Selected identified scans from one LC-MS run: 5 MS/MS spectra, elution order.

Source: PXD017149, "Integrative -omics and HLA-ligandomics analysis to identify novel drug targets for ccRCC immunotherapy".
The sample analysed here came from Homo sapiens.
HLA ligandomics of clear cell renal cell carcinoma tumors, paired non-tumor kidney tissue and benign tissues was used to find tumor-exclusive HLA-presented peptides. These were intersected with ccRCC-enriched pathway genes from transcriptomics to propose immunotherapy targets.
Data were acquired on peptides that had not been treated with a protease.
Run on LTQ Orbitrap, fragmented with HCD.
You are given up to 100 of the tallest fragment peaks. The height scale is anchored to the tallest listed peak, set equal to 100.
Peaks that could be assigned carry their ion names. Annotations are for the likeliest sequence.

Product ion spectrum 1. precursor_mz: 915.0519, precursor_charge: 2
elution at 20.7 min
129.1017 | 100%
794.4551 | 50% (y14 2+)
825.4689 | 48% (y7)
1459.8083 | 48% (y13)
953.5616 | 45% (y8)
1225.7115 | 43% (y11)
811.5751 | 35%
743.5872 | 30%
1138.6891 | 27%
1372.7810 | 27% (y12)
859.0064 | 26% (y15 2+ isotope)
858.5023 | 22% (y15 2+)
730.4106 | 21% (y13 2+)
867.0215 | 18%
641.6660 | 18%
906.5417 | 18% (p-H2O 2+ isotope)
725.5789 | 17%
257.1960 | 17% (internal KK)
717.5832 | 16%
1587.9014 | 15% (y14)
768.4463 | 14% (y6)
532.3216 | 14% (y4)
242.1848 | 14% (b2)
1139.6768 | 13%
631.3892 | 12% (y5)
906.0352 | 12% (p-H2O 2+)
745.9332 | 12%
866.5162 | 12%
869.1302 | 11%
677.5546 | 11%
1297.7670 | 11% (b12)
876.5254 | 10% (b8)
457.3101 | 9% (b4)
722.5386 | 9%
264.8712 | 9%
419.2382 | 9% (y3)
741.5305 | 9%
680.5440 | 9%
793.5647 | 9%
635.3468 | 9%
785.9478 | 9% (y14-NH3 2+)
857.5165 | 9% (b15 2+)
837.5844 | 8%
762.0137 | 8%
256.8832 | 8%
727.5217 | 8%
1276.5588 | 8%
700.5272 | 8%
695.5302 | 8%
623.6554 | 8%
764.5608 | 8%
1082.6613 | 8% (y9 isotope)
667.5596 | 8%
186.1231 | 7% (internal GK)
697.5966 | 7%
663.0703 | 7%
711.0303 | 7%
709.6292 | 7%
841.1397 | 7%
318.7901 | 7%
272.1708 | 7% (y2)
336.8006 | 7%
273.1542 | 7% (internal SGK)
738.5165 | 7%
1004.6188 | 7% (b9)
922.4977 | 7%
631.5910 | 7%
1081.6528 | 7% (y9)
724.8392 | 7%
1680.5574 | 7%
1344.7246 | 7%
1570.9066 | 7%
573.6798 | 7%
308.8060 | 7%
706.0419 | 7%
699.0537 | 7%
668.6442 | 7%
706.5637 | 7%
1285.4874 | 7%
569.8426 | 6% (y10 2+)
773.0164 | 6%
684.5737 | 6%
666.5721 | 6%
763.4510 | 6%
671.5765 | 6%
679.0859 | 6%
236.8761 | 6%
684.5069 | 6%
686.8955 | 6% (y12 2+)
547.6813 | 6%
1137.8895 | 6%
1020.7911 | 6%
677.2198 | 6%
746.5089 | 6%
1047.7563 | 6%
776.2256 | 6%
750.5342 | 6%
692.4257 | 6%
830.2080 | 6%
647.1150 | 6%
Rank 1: IKKSFSGKKGHVLFRP (prob. 99%)
Mods: none
Monoisotopic mass: 1828.0836 Da
Cleavages seen: 15 of 15
From protein: Inter-alpha-trypsin inhibitor heavy chain H1 (ITIH1, P19827)

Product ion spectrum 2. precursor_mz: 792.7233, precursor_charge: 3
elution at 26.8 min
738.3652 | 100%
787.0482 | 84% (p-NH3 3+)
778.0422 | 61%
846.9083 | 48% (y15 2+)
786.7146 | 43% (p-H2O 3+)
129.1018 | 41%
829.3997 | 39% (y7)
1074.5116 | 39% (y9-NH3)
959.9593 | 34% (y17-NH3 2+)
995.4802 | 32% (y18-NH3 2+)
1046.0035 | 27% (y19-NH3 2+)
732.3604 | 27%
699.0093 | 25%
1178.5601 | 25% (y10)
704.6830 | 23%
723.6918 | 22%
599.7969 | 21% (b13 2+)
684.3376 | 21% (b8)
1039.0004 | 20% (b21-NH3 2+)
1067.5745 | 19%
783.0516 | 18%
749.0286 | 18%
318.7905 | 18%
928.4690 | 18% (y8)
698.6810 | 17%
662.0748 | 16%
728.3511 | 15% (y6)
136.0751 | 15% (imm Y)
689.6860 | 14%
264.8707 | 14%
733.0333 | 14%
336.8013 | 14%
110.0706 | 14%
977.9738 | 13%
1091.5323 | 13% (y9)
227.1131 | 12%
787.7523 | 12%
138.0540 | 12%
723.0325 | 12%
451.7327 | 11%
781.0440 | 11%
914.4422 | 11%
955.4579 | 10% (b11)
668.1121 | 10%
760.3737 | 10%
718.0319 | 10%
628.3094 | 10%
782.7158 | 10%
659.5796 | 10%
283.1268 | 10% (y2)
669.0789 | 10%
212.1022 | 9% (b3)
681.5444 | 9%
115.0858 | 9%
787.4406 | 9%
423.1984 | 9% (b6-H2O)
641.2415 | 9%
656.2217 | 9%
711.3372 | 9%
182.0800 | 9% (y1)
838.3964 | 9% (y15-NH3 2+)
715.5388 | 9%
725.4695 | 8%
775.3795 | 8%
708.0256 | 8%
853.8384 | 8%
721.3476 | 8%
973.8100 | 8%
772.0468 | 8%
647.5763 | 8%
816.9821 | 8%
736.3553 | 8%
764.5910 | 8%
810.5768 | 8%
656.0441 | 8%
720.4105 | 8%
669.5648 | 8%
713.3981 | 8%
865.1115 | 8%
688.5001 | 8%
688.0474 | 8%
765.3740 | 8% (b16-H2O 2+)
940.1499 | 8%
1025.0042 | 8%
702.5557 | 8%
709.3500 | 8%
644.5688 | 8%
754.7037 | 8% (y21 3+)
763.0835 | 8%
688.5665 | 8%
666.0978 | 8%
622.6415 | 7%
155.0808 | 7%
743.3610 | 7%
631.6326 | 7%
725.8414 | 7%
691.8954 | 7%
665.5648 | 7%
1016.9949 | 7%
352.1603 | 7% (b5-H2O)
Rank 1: GGPGTASRPSSSRSYVTTSTRTY (prob. 90%)
Mods: none
Monoisotopic mass: 2375.1466 Da
Cleavages seen: 11 of 22
From protein: Vimentin (VIM, P08670)

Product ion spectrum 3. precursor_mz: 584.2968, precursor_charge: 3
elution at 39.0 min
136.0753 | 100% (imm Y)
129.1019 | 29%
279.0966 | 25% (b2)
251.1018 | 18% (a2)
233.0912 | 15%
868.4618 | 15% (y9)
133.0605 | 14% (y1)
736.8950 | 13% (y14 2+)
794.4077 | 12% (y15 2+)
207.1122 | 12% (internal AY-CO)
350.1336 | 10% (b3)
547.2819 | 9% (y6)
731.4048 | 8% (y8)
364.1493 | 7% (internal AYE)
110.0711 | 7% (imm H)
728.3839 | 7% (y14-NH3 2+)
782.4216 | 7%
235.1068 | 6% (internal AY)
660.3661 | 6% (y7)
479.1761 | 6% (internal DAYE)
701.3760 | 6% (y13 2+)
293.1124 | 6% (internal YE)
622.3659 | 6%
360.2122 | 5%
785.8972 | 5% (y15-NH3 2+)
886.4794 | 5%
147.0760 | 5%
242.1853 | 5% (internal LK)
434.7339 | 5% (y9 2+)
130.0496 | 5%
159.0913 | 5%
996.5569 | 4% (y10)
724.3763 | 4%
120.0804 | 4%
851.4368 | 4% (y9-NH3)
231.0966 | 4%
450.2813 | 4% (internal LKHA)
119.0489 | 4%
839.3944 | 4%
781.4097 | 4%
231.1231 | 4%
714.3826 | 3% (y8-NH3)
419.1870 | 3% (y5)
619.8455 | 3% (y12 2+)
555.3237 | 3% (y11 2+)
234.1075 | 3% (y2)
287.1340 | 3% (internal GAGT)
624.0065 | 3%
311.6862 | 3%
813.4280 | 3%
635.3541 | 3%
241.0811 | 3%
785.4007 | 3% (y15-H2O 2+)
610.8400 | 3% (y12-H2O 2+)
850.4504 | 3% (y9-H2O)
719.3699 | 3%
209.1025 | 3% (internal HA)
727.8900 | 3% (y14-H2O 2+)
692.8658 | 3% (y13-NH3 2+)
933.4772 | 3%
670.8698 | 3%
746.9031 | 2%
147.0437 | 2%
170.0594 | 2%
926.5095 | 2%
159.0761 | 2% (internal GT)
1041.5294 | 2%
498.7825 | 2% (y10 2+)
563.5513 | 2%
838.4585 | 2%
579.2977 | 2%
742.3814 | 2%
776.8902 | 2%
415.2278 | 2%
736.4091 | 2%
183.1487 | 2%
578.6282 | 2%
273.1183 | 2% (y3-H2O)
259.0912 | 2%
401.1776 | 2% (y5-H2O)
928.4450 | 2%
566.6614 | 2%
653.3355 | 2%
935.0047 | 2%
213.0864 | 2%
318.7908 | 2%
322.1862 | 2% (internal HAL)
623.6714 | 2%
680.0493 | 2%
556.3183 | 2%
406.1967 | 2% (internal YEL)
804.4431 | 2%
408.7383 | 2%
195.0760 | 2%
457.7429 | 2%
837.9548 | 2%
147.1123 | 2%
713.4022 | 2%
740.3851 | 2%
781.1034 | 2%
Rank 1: YDAYELKHALKGAGTN (prob. 99%)
Mods: none
Monoisotopic mass: 1749.8686 Da
Cleavages seen: 13 of 15
From protein: Annexin A5 (ANXA5, P08758)

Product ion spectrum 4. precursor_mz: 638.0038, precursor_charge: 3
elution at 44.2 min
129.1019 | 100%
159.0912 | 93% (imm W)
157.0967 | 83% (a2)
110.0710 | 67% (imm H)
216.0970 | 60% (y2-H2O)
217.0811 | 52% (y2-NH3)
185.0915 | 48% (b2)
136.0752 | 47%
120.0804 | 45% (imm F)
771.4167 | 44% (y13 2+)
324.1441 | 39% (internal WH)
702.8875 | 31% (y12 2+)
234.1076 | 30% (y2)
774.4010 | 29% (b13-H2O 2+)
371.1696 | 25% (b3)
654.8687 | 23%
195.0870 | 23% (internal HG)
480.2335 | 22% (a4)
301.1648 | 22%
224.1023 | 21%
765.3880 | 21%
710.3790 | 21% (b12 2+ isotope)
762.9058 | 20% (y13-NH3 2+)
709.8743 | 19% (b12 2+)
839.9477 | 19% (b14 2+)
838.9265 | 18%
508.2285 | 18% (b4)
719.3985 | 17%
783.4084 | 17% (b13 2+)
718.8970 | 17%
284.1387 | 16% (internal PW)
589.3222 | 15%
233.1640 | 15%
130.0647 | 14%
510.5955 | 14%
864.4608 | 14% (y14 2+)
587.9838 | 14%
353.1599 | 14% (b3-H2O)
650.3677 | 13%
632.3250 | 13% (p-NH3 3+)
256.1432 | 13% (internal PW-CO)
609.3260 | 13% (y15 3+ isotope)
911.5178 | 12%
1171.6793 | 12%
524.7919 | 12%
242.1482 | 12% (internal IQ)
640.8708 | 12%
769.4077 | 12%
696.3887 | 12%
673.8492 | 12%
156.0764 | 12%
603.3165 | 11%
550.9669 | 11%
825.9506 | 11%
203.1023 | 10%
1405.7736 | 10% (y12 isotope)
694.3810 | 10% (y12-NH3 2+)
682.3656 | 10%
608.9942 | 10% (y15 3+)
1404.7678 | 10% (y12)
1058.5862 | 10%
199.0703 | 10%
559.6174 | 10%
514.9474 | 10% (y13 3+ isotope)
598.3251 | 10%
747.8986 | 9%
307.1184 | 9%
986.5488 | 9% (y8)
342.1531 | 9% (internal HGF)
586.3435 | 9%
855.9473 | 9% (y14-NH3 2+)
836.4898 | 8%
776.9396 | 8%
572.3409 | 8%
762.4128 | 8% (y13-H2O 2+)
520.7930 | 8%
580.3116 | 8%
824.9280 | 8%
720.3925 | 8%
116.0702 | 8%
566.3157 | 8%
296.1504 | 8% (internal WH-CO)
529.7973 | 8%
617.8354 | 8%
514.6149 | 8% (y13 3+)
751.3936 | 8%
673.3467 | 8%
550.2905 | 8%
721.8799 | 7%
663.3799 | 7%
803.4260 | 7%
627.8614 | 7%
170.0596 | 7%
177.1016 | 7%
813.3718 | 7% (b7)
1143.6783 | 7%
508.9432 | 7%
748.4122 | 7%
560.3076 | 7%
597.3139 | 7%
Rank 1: SPWHGFTIHRAKFIQS (prob. 99%)
Mods: none
Monoisotopic mass: 1910.9904 Da
Cleavages seen: 9 of 15
From protein: Macrophage colony-stimulating factor 1 receptor (CSF1R, P07333)

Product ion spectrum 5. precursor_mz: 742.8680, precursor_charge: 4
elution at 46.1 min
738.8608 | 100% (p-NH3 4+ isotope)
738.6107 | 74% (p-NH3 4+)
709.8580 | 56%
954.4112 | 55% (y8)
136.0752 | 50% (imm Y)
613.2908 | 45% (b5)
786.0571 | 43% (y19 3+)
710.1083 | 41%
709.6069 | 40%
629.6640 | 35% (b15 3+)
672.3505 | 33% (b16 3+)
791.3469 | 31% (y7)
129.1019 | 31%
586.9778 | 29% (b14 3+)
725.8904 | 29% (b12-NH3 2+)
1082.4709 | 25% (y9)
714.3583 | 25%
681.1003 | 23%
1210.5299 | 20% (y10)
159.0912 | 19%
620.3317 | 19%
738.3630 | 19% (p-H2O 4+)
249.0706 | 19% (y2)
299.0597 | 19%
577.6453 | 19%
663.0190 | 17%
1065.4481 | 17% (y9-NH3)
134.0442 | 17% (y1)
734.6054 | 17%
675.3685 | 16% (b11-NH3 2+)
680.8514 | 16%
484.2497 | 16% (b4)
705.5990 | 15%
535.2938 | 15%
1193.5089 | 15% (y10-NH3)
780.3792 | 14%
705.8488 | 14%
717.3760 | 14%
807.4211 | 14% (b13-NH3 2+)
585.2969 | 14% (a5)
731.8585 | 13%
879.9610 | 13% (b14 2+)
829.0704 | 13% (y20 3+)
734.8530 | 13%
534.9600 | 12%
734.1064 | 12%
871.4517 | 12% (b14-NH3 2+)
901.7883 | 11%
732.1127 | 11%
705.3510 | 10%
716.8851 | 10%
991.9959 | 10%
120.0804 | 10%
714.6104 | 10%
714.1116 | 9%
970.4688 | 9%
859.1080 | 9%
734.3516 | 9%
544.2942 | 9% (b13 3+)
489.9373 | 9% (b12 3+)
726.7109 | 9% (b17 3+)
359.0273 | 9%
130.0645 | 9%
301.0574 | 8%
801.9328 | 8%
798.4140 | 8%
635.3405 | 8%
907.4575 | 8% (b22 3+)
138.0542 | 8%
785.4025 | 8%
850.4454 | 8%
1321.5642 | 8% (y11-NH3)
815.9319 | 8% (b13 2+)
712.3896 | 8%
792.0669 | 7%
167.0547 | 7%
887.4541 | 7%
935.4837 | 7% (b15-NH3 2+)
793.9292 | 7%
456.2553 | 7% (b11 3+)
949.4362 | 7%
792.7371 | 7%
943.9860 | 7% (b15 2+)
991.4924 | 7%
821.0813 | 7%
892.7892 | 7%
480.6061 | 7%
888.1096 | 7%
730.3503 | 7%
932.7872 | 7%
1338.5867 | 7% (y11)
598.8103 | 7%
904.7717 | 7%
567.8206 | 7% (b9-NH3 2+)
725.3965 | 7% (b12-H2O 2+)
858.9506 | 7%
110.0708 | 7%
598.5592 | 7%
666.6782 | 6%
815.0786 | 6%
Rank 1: RTPEEIRRISQTYQQQYGRSLEDD (prob. 90%)
Mods: none
Monoisotopic mass: 2967.4435 Da
Cleavages seen: 11 of 23
From protein: Annexin A4 (ANXA4, P09525)